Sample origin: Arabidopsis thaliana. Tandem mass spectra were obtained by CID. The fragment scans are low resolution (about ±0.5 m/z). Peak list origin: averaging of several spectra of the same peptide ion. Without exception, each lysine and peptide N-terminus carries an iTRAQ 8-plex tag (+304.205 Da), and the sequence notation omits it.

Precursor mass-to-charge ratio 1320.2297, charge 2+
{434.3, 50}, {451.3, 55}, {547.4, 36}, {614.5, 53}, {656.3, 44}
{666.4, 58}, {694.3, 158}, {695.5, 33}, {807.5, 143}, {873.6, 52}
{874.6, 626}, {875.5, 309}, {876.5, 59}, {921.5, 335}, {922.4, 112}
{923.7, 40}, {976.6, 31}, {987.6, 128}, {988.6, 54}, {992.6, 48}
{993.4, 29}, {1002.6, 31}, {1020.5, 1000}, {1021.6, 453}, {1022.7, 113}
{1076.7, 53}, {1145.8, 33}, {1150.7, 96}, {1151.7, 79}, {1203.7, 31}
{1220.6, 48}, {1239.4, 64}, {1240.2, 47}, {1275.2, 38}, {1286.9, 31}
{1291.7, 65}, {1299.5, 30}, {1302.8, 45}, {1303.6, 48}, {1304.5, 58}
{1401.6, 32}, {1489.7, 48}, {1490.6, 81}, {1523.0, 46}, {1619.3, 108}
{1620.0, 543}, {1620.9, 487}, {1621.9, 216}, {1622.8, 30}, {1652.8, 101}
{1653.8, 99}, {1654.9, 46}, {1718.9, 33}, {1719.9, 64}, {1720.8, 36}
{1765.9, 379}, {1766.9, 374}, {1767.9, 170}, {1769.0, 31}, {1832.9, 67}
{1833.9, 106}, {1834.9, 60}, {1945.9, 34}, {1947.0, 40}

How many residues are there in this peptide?
Number of residues: 15.

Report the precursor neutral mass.
Mass (neutral) 2638.445 Da, computed as (m/z − 1.00728) × 2.

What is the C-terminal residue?
The residue is lysine (K).

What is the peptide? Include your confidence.
ELFINVPWWYIPYYK, 0.99

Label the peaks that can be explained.
* 451.3 = y1+
* 547.4 = b2+
* 614.5 = y2+
* 666.4 = a3+
* 694.3 = b3+
* 695.5 = b3+ isotope
* 807.5 = b4+
* 874.6 = y4+
* 875.5 = y4+ isotope
* 921.5 = b5+
* 922.4 = b5+ isotope
* 987.6 = y5+
* 988.6 = y5+ isotope
* 992.6 = a6+
* 1002.6 = b6-H2O+
* 1020.5 = b6+
* 1021.6 = b6+ isotope
* 1150.7 = y6+
* 1151.7 = y6+ isotope
* 1303.6 = b8+
* 1489.7 = b9+
* 1620.0 = y9+
* 1620.9 = y9+ isotope
* 1652.8 = b10+
* 1653.8 = b10+ isotope
* 1718.9 = y10+
* 1765.9 = b11+
* 1766.9 = b11+ isotope
* 1832.9 = y11+
* 1945.9 = y12+
* 1947.0 = y12+ isotope

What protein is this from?
Patellin-1 (PATL1, Q56WK6), residues 406 to 420; the same sequence is also encoded elsewhere (other genes: 1).

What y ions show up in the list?
y1, y2, y4, y5, y6, y9, y10, y11 and y12.

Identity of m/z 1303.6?
The ion b8+ gives the peak at m/z 1303.6; it corresponds to the first 8 residues (ELFINVPW), charge 1+.

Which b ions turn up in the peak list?
b2, b3, b4, b5, b6, b8, b9, b10 and b11.